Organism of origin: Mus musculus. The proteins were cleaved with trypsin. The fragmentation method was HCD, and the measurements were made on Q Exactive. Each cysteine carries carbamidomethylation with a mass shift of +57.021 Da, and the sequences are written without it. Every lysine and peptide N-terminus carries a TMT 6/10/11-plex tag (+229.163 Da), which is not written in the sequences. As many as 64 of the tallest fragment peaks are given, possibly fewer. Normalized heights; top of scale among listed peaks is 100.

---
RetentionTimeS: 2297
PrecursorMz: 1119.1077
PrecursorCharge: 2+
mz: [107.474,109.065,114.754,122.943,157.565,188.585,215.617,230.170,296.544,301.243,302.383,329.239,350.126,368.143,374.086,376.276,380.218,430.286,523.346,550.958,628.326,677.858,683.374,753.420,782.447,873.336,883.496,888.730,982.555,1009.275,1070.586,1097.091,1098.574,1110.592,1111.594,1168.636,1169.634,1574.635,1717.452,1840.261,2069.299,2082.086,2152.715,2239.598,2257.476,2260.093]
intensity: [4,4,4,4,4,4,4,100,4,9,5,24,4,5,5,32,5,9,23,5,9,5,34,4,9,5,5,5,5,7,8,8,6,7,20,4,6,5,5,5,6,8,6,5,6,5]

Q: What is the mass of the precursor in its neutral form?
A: First m/z − 1.00728, then × 2: 2236.201 Da.

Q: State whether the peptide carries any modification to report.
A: None.

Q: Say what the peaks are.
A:
- intact tag, 230.170
- y3, 683.374
- y1, 376.276
- b1, 329.239
- y2, 523.346
- y7, 1111.594
- b2, 430.286
- y4, 782.447
- a1, 301.243
- b9²⁺, 628.326
- prec-NH3²⁺, 1110.592
- y8 13C, 1169.634
- b10²⁺, 677.858
- y5, 883.496
- y6, 982.555
- y8, 1168.636

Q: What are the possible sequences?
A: VTPQREEGEVTVCFK
Conf.: 0.99